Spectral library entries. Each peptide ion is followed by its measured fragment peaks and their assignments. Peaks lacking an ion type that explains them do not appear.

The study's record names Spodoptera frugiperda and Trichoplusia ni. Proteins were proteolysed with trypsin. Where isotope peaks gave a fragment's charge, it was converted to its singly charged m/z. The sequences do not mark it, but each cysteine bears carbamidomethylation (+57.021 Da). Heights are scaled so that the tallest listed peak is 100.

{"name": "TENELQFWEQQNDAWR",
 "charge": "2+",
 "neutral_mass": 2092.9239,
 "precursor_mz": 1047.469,
 "m_z": [120.081,159.092,175.119,203.103,213.088,216.098,226.082,231.097,242.150,244.093,339.167,345.140,357.177,361.198,432.235,446.190,456.171,457.157,474.182,547.263,559.273,569.256,570.245,587.268,661.305,698.306,772.337,789.364,900.401,917.425,1028.455,1232.543,1379.615,1489.673,1507.673,1620.756],
 "int": [12,10,44,17,6,12,19,33,9,51,9,25,20,14,55,9,9,12,35,11,6,6,8,9,16,7,7,21,17,36,13,100,95,8,45,17],
 "label": ["imm(F)","imm(W)","y1","a2","b2-H2O","internal EN-CO","internal EN-H2O","b2","internal LQ","internal EN","internal NEL-H2O","b3","internal NEL","y2","y3","a4","b4-H2O","b4-NH3","b4","y4","a5","b5-H2O","b5-NH3","b5","y5","b6-NH3","y6-NH3","y6","y7-NH3","y7","y8-H2O","y9","y10","y11-H2O","y11","y12"]}
Confidence: firm

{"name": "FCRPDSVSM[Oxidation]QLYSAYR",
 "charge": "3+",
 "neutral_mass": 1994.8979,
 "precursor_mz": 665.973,
 "m_z": [120.081,136.076,175.119,496.251,659.315,676.285,763.318,772.398,834.393,862.386,883.431,900.457,931.408,949.418],
 "int": [58,33,36,49,100,15,28,38,40,32,17,28,27,14],
 "label": ["imm(F)","imm(Y)","y1","y4","y5","b5","b6","y6","a7","b7","y7-NH3","y7","b8-H2O","b8"]}
Confidence: firm